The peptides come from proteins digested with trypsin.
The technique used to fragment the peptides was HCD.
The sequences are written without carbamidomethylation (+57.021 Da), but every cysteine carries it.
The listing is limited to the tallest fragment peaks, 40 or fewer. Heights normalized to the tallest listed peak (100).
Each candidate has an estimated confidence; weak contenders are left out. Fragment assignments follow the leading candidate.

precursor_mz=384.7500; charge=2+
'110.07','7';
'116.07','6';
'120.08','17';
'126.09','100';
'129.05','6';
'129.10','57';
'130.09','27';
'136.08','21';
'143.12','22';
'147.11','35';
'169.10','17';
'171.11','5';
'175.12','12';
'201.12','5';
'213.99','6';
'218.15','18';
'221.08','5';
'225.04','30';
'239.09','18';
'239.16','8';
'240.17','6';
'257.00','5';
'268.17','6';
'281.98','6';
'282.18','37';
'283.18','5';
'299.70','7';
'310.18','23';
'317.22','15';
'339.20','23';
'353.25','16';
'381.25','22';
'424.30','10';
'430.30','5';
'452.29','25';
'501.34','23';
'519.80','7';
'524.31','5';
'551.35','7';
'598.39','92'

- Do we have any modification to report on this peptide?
  Yes, record acetylation on the N-terminus.

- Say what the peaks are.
  147.11 = y1, 218.15 = y2, 317.22 = y3, 430.30 = y4, 501.34 = y5, 598.39 = y6, 299.70 = y6^2+, 171.11 = b1, 268.17 = b2, 339.20 = b3, 452.29 = b4, 551.35 = b5, 129.10 = y1-18, 130.09 = y1-17, 201.12 = y2-17, 143.12 = a1, 240.17 = a2, 169.10 = int. PA, 282.18 = int. PAL, 381.25 = int. PALV

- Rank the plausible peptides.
  * (ac)-KPALVAK - 90%

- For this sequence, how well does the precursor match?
  Theory gives m/z 384.7525; the error is then -6.6 ppm.